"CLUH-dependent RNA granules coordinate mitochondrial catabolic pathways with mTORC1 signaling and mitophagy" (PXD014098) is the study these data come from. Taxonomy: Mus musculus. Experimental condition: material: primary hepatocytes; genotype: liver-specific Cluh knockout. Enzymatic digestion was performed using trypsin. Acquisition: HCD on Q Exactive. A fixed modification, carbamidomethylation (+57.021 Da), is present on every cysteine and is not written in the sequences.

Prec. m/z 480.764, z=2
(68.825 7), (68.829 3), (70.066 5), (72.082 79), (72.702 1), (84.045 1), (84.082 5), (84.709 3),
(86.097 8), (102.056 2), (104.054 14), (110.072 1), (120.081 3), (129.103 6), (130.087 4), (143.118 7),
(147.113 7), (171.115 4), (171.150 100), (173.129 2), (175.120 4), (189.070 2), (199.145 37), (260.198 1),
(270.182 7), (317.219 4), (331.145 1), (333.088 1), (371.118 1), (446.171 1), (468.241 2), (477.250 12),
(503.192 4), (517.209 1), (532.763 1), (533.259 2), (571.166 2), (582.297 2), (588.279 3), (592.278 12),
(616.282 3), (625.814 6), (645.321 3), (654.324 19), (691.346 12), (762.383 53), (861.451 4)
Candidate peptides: {"VVAVDCGIK": "99%"}
PTMs: only the fixed ones
Monoisotopic mass: 959.5110 Da
Intensity explained: 79%
Cleavages seen: 8 of 8
Source protein: Carbamoyl-phosphate synthase [ammonia], mitochondrial (Cps1, Q8C196)
Protein positions: 220-228
Organism: Mus musculus
Measured neutral mass: 959.513 Da
Order not shown by the fragments: none
Annotated peaks:
imm. V: 72.082
imm. K-NH3: 84.082
imm. L/I: 86.097
y1-H2O: 129.103
y1-NH3: 130.087
int. VA-CO: 143.118
y1: 147.113
int. VA: 171.115
a2: 171.150
b2: 199.145
y2: 260.198
b3: 270.182
y3: 317.219
int. CGI: 331.145
int. DCG: 333.088
int. AVDC: 446.171
y4: 477.250
y5: 592.278
y6: 691.346
y7: 762.383
y8: 861.451